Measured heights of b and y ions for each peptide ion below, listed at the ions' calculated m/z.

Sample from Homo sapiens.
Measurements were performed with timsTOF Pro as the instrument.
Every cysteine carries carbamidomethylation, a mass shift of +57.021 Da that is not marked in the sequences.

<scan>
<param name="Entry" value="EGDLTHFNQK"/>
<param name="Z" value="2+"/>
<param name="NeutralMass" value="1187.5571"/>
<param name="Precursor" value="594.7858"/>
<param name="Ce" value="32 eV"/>
<mz>389.214 536.283 653.289 673.342 774.389 800.357 914.400 1002.500 1042.459</mz>
<intensity>305 862 999 925 883 610 505 95 904</intensity>
<label>"y3" "y4" "b6" "y5" "y6" "b7" "b8" "y8" "b9"</label>
</scan>

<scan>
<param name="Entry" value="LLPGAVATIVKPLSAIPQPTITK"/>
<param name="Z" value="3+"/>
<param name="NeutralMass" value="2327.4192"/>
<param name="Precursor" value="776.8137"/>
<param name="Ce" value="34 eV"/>
<mz>248.160 559.345 622.392 633.377 637.416 697.424 746.958 772.992 784.456 854.024 889.543 897.540 939.077 968.578 974.596 1003.106 1051.633 1055.609 1168.694 1265.746 1431.893</mz>
<intensity>223 322 72 223 171 223 302 306 999 279 427 141 273 223 250 565 904 207 102 214 184</intensity>
<label>"y2" "y5" "b7" "y12(2+)" "b13(2+)" "y13(2+)" "y14(2+)" "b16(2+)" "y7" "y16(2+)" "y17(2+)" "y8" "y18(2+)" "y9" "y19(2+)" "y20(2+)" "y21(2+)" "y10" "y11" "y12" "b15"</label>
</scan>

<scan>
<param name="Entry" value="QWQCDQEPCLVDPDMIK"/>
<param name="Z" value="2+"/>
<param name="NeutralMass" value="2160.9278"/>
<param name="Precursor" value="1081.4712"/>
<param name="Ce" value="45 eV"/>
<mz>443.204 603.234 603.317 718.261 718.344 817.412 930.496 975.362 1187.580</mz>
<intensity>707 603 999 824 843 661 311 590 350</intensity>
<label>"b3" "b4" "y5" "b5" "y6" "y7" "y8" "b7" "y10"</label>
</scan>

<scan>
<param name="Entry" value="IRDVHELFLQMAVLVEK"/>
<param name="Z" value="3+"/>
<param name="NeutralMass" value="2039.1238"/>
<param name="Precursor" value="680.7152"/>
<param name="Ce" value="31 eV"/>
<mz>375.698 385.219 432.240 484.288 488.308 505.775 515.802 562.317 621.347 626.346 658.413 727.385 750.389 789.454 863.473 917.512</mz>
<intensity>722 690 709 226 658 760 658 722 799 670 322 838 999 690 909 400</intensity>
<label>"b6(2+)" "b3" "b7(2+)" "b4" "y4" "b8(2+)" "y9(2+)" "b9(2+)" "b5" "b10(2+)" "y6" "b12(2+)" "b6" "y7" "b7" "y8"</label>
</scan>

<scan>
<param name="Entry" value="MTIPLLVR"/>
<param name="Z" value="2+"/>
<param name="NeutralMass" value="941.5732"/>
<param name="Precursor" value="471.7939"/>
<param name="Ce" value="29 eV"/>
<mz>233.095 387.271 500.355 597.408 710.492 811.540</mz>
<intensity>95 122 144 999 86 220</intensity>
<label>"b2" "y3" "y4" "y5" "y6" "y7"</label>
</scan>

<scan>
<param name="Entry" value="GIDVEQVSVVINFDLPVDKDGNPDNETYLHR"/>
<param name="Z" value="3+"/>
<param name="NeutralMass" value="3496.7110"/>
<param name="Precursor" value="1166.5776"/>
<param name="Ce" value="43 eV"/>
<mz>286.140 514.251 689.373 828.410 932.458 1144.538 1286.127 1335.661 1379.178 1492.741</mz>
<intensity>999 439 588 700 495 327 803 495 719 672</intensity>
<label>"b3" "b5" "y5" "b8" "y7" "y9" "y22(2+)" "y23(2+)" "y24(2+)" "y26(2+)"</label>
</scan>

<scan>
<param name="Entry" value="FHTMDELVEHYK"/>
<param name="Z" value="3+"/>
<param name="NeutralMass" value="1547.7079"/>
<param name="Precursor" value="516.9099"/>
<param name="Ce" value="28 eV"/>
<mz>285.135 310.176 386.182 447.235 517.223 576.278 620.277 632.250 675.346 761.292 788.430 874.376 973.445 1032.500</mz>
<intensity>340 233 365 340 419 999 362 387 383 347 311 229 330 158</intensity>
<label>"b2" "y2" "b3" "y3" "b4" "y4" "b10(2+)" "b5" "y5" "b6" "y6" "b7" "b8" "y8"</label>
</scan>

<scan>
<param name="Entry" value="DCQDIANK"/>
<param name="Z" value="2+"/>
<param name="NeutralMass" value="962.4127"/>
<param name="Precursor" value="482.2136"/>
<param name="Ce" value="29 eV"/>
<mz>261.156 332.193 404.123 445.277 519.150 560.304 632.234 688.362 848.393</mz>
<intensity>551 953 568 408 626 999 419 580 568</intensity>
<label>"y2" "y3" "b3" "y4" "b4" "y5" "b5" "y6" "y7"</label>
</scan>

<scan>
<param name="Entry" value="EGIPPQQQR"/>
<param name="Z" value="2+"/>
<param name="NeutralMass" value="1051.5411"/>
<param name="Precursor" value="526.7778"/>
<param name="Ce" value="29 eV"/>
<mz>300.155 431.236 559.295 656.347 753.400</mz>
<intensity>570 661 429 851 999</intensity>
<label>"b3" "y3" "y4" "y5" "y6"</label>
</scan>